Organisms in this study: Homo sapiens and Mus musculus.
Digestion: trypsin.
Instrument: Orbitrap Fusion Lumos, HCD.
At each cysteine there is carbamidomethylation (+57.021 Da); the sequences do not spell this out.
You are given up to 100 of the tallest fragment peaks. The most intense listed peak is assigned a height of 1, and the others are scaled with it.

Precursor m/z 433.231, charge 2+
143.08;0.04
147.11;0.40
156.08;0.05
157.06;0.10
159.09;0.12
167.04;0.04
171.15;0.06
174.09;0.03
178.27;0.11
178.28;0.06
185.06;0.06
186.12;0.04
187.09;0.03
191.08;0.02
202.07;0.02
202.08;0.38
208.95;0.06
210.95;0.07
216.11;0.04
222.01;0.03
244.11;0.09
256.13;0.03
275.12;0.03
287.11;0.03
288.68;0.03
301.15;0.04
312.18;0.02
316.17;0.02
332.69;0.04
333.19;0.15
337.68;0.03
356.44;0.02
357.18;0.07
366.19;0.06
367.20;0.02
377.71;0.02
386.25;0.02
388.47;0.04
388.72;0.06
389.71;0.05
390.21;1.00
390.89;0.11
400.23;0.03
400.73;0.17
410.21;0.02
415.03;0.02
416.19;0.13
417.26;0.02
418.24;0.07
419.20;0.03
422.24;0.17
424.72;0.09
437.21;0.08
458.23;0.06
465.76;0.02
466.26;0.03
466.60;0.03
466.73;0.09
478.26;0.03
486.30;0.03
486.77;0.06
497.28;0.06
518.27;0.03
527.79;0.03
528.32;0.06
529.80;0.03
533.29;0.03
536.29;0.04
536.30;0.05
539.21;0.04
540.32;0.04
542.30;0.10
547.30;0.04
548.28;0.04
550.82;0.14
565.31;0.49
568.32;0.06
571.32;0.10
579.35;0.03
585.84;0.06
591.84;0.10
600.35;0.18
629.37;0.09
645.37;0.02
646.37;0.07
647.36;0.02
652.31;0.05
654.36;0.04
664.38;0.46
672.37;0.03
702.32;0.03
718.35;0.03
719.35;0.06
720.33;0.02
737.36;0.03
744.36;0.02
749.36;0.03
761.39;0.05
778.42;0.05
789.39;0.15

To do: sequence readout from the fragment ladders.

The precursor sits at m/z 433.231 with charge 2+, so the neutral mass is 864.447 Da.

From the C-terminus, the y series, with water plus one proton (19.018) as its origin:
y1 147.11: +128.09 = K
y3 418.24: +271.13 = maybe D + R; order not shown
y4 565.31: +147.07 = F
y5 664.38: +99.07 = V
y6 778.42: +114.04 = N
The whole peptide (MH+) lies 87.03 above the last y ion, matching S

From a start of one proton (1.007), the b ions read from the N-terminal end:
b2 202.08: +201.07 = maybe N + S; order not shown
b3 301.15: +99.07 = V
b ion 719.35: +418.20 = residues not identified by this step
From the final b ion to the full peptide (MH+, water subtracted): 128.09 = K

These singly charged ions give only part of the sequence: SNVF<271.13>K.

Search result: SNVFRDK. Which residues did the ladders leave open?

271.13: RD, 271.128 by calculation
The whole peptide comes to 864.445 Da, against 864.447 measured.

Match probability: 0.99
Ions assigned:
147.11  y1 +K
418.24  y3 +RD
565.31  y4 +F
664.38  y5 +V
332.69  y5++
778.42  y6 +N
389.71  y6++
202.08  b2 +SN
301.15  b3 +V
719.35  b6 +FRD
400.23  y3-H2O
547.30  y4-H2O
548.28  y4-NH3
646.37  y5-H2O
761.39  y6-NH3
185.06  b2-NH3
702.32  b6-NH3
174.09  a2
424.72  precursor-NH3++
419.20  internal FRD
518.27  internal VFRD